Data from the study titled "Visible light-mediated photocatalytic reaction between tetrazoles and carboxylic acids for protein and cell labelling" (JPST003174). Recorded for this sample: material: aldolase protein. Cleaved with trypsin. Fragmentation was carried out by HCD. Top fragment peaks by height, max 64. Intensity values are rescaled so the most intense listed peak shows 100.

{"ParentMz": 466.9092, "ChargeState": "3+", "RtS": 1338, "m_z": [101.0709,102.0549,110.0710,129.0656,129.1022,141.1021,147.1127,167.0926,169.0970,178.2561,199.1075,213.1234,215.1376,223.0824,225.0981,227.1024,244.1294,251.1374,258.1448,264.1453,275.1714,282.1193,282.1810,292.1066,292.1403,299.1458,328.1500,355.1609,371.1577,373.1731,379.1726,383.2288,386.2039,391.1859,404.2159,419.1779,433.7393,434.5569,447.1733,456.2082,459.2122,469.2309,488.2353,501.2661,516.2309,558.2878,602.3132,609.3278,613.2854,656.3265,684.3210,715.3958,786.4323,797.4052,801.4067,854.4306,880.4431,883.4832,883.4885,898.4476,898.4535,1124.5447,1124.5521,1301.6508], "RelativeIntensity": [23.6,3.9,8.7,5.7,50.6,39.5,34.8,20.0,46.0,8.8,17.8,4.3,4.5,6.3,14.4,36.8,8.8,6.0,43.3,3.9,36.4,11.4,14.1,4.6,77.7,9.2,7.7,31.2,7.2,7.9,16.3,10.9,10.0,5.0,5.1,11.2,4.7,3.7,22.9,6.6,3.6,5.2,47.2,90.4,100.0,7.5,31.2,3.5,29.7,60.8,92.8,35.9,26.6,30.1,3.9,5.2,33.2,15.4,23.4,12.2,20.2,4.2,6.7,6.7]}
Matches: {"[Carbamidomethyl]-PHSHPALTPEQK": 0.75, "PH[Carbamidomethyl]SHPALTPEQK": 0.15}
Positional isomers that this scan does not fully resolve.
Protein: Fructose-bisphosphate aldolase A (ALDOA, P00883)
Position in protein: 2-13
Protein's organism: Oryctolagus cuniculus
Identified fragments (best match): y1 (147.1127), y2 (275.1714), y3 (404.2159), y4 (501.2661), y4²⁺ (251.1374), y5 (602.3132), y6 (715.3958), y7 (786.4323), y8 (883.4885), b2 (292.1403), b3 (379.1726), b4 (516.2309), b5 (613.2854), b6 (684.3210), b7 (797.4052), b8 (898.4535), b10 (1124.5447), y1-H2O (129.1022), y2-NH3 (258.1448), y3-H2O (386.2039), y8-NH3²⁺ (433.7393), b8-H2O (880.4431), a2 (264.1453), a4 (488.2353), a6 (656.3265), int PA-CO (141.1021), int PA (169.0970), int TP (199.1075), int LT (215.1376), int HS (225.0981), int PE (227.1024), int PAL (282.1810), int TPE (328.1500), int PEQ (355.1609), int PALT (383.2288), int TPEQ (456.2082), int HSHP (459.2122), int PALTPE (609.3278), immonium Q (101.0709), immonium E (102.0549), immonium H (110.0710)